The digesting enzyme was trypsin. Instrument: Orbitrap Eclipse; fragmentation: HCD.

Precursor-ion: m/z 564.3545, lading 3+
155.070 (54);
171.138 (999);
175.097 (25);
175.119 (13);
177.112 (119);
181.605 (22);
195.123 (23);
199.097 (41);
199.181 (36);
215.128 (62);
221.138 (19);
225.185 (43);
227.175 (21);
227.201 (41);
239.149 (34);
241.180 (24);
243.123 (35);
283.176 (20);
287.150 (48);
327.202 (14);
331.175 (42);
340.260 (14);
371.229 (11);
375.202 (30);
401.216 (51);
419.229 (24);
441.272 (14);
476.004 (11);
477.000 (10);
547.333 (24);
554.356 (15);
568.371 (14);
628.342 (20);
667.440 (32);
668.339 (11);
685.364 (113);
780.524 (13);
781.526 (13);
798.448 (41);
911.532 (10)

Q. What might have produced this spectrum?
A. LIIVVELLLGNIPER [99%]

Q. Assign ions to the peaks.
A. y(1) (175.119); a(2) (199.181); b(2) (227.175); b(3) (340.260); y(3) (401.216); y(5) (628.342); b(6) (667.440); y(6)-NH3 (668.339); y(6) (685.364); b(7) (780.524); y(7) (798.448); y(8) (911.532)

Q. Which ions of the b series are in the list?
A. b2, b3, b6 and b7.

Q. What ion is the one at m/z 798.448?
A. The ion at m/z 798.448 is y(7), corresponding to the last 7 residues (LGNIPER), charge 1+.

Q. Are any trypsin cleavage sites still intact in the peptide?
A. None.

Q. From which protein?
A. Probable 26S proteasome non-ATPase regulatory subunit 3 (Rpn3, P25161), residues 292 to 306.